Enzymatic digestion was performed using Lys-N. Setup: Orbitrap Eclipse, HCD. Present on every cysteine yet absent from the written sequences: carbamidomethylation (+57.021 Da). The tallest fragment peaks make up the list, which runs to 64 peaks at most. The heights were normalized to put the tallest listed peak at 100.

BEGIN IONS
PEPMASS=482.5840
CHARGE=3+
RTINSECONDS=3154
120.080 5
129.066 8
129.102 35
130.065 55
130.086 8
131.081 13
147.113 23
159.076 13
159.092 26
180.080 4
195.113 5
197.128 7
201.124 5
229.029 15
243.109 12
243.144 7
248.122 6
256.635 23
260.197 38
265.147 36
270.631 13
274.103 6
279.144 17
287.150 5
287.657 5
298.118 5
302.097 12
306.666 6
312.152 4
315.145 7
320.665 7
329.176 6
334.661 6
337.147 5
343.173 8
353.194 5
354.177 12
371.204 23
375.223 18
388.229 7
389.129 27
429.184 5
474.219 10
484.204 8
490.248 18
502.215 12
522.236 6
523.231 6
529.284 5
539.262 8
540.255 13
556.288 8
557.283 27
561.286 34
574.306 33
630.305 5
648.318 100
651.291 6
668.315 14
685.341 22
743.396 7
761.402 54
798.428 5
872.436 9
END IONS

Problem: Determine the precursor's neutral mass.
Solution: Evaluating 3 × (m/z − 1.00728) gives 1444.730 Da.

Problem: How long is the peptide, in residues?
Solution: 12 residues in total.

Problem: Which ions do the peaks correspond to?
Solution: 147.113: y1; 260.197: y2; 375.223: y3; 490.248: y4; 561.286: y5; 648.318: y6; 761.402: y7; 243.144: b2; 371.204: b3; 557.283: b4; 279.144: b4²⁺; 685.341: b5; 343.173: b5²⁺; 798.428: b6; 129.102: y1-H2O; 130.086: y1-NH3; 630.305: y6-H2O; 743.396: y7-H2O; 872.436: y8-NH3; 353.194: b3-H2O; 354.177: b3-NH3; 540.255: b4-NH3; 270.631: b4-NH3²⁺; 668.315: b5-NH3; 334.661: b5-NH3²⁺; 529.284: a4; 131.081: int SA-CO; 159.076: int SA; 201.124: int LS; 243.109: int NQ; 274.103: int SAD; 287.150: int QW-CO; 302.097: int ADD; 315.145: int QW; 389.129: int SADD; 429.184: int NQW; 556.288: int QWQL; 159.092: Imm-W

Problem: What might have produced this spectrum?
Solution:
* KNQWQLSADDLK (confidence 99%)